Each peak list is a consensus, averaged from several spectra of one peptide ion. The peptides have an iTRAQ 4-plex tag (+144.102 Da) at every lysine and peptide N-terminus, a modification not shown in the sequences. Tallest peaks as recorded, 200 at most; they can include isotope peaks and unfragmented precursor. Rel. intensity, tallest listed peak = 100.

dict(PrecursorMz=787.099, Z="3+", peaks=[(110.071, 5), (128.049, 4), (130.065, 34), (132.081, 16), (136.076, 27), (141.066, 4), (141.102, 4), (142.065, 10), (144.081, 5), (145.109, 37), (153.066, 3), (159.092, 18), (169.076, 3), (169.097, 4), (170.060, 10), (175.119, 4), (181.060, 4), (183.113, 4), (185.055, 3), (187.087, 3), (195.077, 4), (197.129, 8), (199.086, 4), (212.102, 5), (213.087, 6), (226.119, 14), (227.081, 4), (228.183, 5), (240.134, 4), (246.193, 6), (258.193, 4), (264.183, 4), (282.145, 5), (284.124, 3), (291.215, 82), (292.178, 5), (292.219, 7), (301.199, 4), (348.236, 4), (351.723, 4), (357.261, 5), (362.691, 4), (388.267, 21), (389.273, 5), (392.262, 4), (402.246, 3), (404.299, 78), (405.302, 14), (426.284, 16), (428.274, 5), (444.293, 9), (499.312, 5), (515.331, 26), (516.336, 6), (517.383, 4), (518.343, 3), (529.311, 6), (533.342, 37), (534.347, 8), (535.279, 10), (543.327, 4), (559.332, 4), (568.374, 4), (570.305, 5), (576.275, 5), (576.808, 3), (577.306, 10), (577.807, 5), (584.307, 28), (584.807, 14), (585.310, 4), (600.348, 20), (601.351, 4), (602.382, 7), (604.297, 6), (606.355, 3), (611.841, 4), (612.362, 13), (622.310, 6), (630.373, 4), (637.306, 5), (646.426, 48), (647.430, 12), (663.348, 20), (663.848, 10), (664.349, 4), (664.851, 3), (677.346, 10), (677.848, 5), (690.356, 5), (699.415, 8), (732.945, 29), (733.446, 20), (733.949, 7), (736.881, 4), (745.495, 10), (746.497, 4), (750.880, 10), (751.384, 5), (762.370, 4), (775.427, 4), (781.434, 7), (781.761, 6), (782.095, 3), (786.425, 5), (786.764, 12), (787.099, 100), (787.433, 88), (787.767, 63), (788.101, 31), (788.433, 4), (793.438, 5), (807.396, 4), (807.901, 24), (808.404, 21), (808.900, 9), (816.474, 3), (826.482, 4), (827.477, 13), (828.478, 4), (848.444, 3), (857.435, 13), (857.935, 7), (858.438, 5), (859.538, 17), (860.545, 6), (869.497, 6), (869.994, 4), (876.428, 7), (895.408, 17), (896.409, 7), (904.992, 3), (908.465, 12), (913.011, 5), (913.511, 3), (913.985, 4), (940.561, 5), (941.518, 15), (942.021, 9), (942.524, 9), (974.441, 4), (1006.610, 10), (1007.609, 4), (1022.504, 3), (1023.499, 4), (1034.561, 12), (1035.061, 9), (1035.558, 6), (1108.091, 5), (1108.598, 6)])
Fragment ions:
  291.215 y1 +K
  404.299 y2 +L
  533.342 y3 +E
  646.426 y4 +I
  745.495 y5 +V
  859.538 y6 +N
  1006.610 y7 +F
  732.945 y9²⁺ +KW
  869.497 y12²⁺ +SAD
  913.011 y13²⁺ +S
  941.518 y14²⁺ +G
  1034.561 y15²⁺ +W
  292.178 b1 +F
  535.279 b3 +WG
  622.310 b4 +S
  895.408 b7 +SAD
  584.307 b8²⁺ +K
  677.346 b9²⁺ +W
  750.880 b10²⁺ +F
  807.901 b11²⁺ +N
  857.435 b12²⁺ +V
  913.985 b13²⁺ +I
  515.331 y3-H2O
  604.297 b4-H2O
  762.370 b6-H2O
  264.183 a1
  787.099 precursor³⁺
  606.355 int. KWF
  159.092 imm. W
  145.109 intact tag
  292.219 y1+i
  405.302 y2+i
  516.336 y3-H2O+i
  534.347 y3+i
  584.807 b8²⁺+i
  585.310 b8²⁺+2i
  647.430 y4+i
  677.848 b9²⁺+i
  733.446 y9²⁺+i
  733.949 y9²⁺+2i
  746.497 y5+i
  751.384 b10²⁺+i
  787.433 precursor³⁺+i
  787.767 precursor³⁺+2i
  788.101 precursor³⁺+3i
  808.404 b11²⁺+i
  808.900 b11²⁺+2i
  857.935 b12²⁺+i
  858.438 b12²⁺+2i
  860.545 y6+i
  869.994 y12²⁺+i
  896.409 b7+i
  913.511 y13²⁺+i
  942.021 y14²⁺+i
  942.524 y14²⁺+2i
  1007.609 y7+i
  1035.061 y15²⁺+i
  1035.558 y15²⁺+2i
ID: FWGSSADKWFNVIELK 99%
Molecular formula: C105[13C]9H167N24[15N]3O27
Monoisotopic mass: 2358.2738 Da
Residues the ladder does not order: S5-D7

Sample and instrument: Material from Plasmodium falciparum was analysed. Ions fragmented via HCD.